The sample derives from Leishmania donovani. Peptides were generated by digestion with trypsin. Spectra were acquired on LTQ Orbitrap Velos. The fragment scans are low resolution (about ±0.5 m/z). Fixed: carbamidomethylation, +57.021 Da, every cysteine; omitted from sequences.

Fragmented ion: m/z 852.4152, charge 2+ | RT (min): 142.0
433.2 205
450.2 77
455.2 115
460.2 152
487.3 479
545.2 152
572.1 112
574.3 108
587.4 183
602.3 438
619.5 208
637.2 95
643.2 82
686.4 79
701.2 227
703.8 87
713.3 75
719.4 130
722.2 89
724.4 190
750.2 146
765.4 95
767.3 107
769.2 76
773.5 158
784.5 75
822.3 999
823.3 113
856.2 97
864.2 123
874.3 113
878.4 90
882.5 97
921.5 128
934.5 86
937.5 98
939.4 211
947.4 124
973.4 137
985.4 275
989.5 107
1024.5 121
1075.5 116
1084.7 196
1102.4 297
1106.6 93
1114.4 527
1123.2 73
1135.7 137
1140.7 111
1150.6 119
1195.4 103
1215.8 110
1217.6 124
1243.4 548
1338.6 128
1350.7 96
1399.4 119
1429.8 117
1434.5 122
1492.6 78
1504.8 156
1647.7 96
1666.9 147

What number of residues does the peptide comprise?
14 amino acid residues.

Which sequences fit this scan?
{"SFLIEEYGYDPNTR": "90%"}

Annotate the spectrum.
433.2	a4
487.3	y4
572.1	b5-H2O
602.3	y5
701.2	b6-H2O
719.4	b6
765.4	y6
822.3	y7
823.3	y7 isotope
864.2	b7-H2O
882.5	b7
921.5	b8-H2O
939.4	b8
985.4	y8
1102.4	b9
1114.4	y9
1217.6	b10
1243.4	y10
1338.6	y11-H2O

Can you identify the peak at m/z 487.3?
m/z: 487.3 | Ion: y4 | Description: the last 4 residues (PNTR), charge 1+

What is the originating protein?
BAG domain-containing protein (LDBPK_220020, E9BFM1), residues 38 to 51 (shared; other genes: 3).

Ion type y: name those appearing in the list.
y4, y5, y6, y7, y8, y9 and y10.